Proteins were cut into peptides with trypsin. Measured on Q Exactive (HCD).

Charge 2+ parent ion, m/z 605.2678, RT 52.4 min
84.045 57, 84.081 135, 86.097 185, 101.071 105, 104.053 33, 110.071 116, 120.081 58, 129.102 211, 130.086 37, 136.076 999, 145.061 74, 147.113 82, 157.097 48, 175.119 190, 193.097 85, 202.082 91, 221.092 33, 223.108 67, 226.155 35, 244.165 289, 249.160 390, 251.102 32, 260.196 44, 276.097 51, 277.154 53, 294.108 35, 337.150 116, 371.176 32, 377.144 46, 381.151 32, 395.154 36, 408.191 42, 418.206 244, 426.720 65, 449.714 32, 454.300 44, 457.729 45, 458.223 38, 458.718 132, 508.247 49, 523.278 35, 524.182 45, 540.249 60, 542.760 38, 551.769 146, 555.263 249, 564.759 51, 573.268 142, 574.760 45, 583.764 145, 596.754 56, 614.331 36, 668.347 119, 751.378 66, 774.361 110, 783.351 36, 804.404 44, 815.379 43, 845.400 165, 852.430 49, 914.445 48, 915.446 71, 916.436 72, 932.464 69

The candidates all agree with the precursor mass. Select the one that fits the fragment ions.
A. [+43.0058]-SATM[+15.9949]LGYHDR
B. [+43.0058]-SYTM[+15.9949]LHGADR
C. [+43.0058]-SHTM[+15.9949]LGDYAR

[+43.0058]-SYTM[+15.9949]LHGADR, listed as B. Ion types: b and y; matched: 3 for A, 11 for B and 2 for C.

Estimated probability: 85%
Explained peaks:
m/z 86.097: imm L/I
m/z 104.053: imm M
m/z 110.071: imm H
m/z 136.076: imm Y
m/z 175.119: y1
m/z 276.097: b2-18
m/z 294.108: b2
m/z 377.144: b3-18
m/z 381.151: int(HGAD)
m/z 395.154: b3
m/z 408.191: y7(2+)
m/z 418.206: y4
m/z 426.720: y8-64(2+)
m/z 449.714: y8-18(2+)
m/z 458.718: y8(2+)
m/z 508.247: y9-64(2+)
m/z 524.182: b4-18
m/z 540.249: y9(2+)
m/z 555.263: y5
m/z 573.268: prec-64(2+)
m/z 596.754: prec-17(2+)
m/z 668.347: y6
m/z 751.378: y7-64
m/z 815.379: y7
m/z 852.430: y8-64
m/z 916.436: y8